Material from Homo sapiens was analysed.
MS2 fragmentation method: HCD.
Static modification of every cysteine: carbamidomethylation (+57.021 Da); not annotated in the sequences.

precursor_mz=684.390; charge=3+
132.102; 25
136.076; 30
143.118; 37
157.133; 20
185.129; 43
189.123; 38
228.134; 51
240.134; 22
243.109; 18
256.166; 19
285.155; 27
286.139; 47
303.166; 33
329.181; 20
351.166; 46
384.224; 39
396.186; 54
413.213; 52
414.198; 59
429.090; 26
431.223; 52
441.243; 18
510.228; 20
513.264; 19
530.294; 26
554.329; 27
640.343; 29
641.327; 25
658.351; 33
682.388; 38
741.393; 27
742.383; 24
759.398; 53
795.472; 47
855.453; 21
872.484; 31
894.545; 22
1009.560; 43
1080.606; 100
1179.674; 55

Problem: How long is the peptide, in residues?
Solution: Residues: 22.

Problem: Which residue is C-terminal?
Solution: That is leucine or isoleucine (L/I).

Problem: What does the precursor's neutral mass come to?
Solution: Computed: 2050.148 Da. Method: (m/z − 1.00728) × 3.

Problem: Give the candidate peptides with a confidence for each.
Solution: LAAGAGLQLVDAVLTGAVQNGL
ID confidence: near certain

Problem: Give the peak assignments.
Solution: 132.102 is y1, 157.133 is a2, 185.129 is b2, 189.123 is y2, 228.134 is int. VQ, 243.109 is int. QN, 256.166 is b3, 285.155 is y3-H2O, 286.139 is y3-NH3, 303.166 is y3, 329.181 is int. TGAV, 384.224 is b5, 413.213 is y4-H2O, 414.198 is y4-NH3, 431.223 is y4, 441.243 is b6, 513.264 is y5-NH3, 530.294 is y5, 554.329 is b7, 641.327 is y7-NH3, 658.351 is y7, 682.388 is b8, 741.393 is y8-H2O, 759.398 is y8, 795.472 is b9, 855.453 is y9-NH3, 872.484 is y9, 894.545 is b10, 1009.560 is b11, 1080.606 is b12, 1179.674 is b13